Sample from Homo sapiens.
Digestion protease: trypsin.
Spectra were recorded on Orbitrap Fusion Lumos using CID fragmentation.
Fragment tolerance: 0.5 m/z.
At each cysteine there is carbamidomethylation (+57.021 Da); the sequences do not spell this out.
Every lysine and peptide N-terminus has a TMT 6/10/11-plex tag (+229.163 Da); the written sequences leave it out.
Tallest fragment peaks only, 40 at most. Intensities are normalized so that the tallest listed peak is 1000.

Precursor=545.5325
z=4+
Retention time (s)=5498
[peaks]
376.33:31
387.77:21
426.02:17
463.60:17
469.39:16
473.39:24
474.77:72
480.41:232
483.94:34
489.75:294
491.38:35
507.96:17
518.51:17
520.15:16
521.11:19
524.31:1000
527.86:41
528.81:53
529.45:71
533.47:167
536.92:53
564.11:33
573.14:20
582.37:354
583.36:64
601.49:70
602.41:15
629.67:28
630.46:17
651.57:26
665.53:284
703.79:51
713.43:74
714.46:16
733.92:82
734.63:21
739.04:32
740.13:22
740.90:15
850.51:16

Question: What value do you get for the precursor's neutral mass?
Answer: It comes to 2178.101 Da, via (m/z − 1.00728) × 4.

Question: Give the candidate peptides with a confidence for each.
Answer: DRPINFTQQHMPYFR 0.99

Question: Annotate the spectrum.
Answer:
582.37 → y4
489.75 → y7++ or b10+++
665.53 → b9++
533.47 → b11+++
733.92 → b10++
713.43 → y5
601.49 → b8++
583.36 → y4 M+1
473.39 → a2
714.46 → y5 M+1

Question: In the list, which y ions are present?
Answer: y4 and y5.

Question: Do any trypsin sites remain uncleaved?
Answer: No site was missed.